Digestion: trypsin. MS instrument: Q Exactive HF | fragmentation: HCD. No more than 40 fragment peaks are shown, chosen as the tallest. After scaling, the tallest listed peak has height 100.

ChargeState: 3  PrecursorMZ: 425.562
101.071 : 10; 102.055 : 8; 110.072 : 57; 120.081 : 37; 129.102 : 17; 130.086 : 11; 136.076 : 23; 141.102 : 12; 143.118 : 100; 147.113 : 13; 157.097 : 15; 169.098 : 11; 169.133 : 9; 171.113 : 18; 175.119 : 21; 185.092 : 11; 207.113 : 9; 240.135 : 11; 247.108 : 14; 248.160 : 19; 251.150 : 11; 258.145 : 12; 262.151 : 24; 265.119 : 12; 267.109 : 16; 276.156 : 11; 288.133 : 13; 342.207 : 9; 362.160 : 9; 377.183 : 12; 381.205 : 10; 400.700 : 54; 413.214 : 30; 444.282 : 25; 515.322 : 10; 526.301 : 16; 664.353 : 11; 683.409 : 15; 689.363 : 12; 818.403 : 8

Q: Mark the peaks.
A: 147.11 (y1 +K), 248.16 (y2 +T), 444.28 (y4 +PV), 515.32 (y5 +A), 683.41 (y7 +PA), 342.21 (y7^2+), 377.18 (b4), 129.10 (y1-18), 130.09 (y1-17), 288.13 (b3-18), 207.11 (a2), 240.14 (int(PAA)), 101.07 (imm. Q), 120.08 (imm. F)

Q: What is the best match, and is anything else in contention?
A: FSAASQPAAPVTK 99%

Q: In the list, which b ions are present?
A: b4.

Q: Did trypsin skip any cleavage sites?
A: No missed cleavages.

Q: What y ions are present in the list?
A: y1, y2, y4, y5 and y7.